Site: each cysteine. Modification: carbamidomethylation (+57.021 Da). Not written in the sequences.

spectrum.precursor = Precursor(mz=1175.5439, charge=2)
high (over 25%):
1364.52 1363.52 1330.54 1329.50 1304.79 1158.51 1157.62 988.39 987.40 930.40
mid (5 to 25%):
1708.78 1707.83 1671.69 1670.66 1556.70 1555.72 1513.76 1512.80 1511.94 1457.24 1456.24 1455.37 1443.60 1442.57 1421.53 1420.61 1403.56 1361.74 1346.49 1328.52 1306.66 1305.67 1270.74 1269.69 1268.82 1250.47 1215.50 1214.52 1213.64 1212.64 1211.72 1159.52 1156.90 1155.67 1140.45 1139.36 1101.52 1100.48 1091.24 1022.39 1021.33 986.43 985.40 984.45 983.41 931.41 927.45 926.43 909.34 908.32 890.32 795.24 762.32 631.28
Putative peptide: GCFSDLDLIDNLGPAMMLSDR[Label:13C(6)15N(4)]
Estimated confidence: high, 99%
Chemical formula: C92[13C]6H158N22[15N]4O34S3
Calculated mass: 2349.0679 Da
Error: +2.3 ppm
Cleavages seen: 10 of 20
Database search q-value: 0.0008
Protein match: Nuclear pore complex protein Nup85 (NUP85, Q9BW27)
Position in protein: 514-534
Species: Homo sapiens
Order not shown by the fragments: G1-L6, P14-A15, M17-R21
Matched peaks: 631.28 is y5, 762.32 is y6, 795.24 is b7, 890.32 is b8-18, 908.32 is b8, 909.34 is b8+i, 930.40 is y8, 931.41 is y8+i, 987.40 is y9, 988.39 is y9+i, 1021.33 is b9, 1022.39 is b9+i, 1100.48 is y10, 1101.52 is y10+i, 1214.52 is y11, 1215.50 is y11+i, 1250.47 is b11, 1329.50 is y12, 1330.54 is y12+i, 1346.49 is b12-17, 1363.52 is b12, 1364.52 is b12+i, 1403.56 is b13-17, 1420.61 is b13, 1421.53 is b13+i, 1442.57 is y13, 1443.60 is y13+i, 1555.72 is y14, 1556.70 is y14+i, 1670.66 is y15

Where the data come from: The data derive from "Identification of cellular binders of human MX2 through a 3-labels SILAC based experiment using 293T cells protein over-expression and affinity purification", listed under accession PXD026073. Taxon: Homo sapiens. Experimental condition: strain: 293T; material: cell lysate; extract: streptavidin affinity purification. Digestion of the proteins employed trypsin. The mass spectrometer used for acquisition was LTQ Orbitrap Velos. Fragments were measured at unit resolution, so match them within 0.5 m/z.